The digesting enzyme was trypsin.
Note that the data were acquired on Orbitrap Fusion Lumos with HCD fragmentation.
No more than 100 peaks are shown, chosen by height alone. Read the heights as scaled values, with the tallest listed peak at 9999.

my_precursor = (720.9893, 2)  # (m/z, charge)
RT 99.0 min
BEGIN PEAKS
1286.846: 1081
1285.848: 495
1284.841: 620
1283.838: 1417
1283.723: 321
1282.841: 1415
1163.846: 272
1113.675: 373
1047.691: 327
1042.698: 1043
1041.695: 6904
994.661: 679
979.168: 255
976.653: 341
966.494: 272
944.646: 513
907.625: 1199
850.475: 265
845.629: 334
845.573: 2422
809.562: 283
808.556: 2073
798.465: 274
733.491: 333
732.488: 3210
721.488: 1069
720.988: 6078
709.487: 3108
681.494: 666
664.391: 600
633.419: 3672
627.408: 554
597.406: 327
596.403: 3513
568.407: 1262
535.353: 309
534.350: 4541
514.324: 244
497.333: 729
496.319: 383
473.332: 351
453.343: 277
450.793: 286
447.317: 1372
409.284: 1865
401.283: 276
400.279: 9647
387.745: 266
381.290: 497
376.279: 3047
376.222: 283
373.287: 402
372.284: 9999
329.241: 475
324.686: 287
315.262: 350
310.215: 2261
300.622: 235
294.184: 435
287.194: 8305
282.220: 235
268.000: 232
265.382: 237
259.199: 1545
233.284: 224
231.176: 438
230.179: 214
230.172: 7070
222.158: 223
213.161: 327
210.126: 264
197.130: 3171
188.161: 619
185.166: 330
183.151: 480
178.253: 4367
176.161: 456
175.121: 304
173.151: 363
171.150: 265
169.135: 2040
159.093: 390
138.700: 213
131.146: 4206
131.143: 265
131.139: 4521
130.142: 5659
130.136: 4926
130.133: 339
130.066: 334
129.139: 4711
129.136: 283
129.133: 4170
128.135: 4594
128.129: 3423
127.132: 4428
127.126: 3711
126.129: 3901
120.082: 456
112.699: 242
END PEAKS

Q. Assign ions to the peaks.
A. 372.284 a2, 400.279 b2, 287.194 b1, 230.172 cleaved tag, 1041.695 y8, 720.988 precursor²⁺, 130.142 reporter, 130.136 reporter, 129.139 reporter, 128.135 reporter, 534.350 y3, 131.139 reporter, 127.132 reporter, 131.146 reporter, 129.133 reporter, 126.129 reporter, 127.126 reporter, 633.419 y4, 596.403 b4, 128.129 reporter, 732.488 y5, 197.130 int(PV), 709.487 b5, 376.279 y1, 845.573 y6, 310.215 int(IPV), 808.556 b6, 169.135 int(PV-CO), 409.284 int(PVIV), 259.199 a1, 447.317 y2, 568.407 a4, 907.625 b7, 721.488 precursor²⁺ M+1, 1042.698 y8 M+1, 497.333 b3, 994.661 b8, 681.494 a5, 944.646 y7, 231.176 cleaved tag M+1, 373.287 a2 M+1, 976.653 b8-H2O, 130.133 reporter, 733.491 y5 M+1, 185.166 int(VI-CO), 1047.691 b9-H2O, 213.161 int(VI), 597.406 b4 M+1, 535.353 y3 M+1, 129.136 reporter, 809.562 b6 M+1, 401.283 b2 M+1, 131.143 reporter

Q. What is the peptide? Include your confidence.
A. (+229.16)-GIPVIVVSAK(+229.16) - very high

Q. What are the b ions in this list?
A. b1, b2, b3, b4, b5, b6, b7 and b8.

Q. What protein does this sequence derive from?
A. Stage 0 sporulation protein A homolog (Dhaf_3949, B8FSH5), residues 68 to 77.

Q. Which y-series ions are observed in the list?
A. y1, y2, y3, y4, y5, y6, y7 and y8.

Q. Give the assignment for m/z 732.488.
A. The annotation at m/z 732.488 is y5, which stands for the last 5 residues (VVSAK), charge 1+.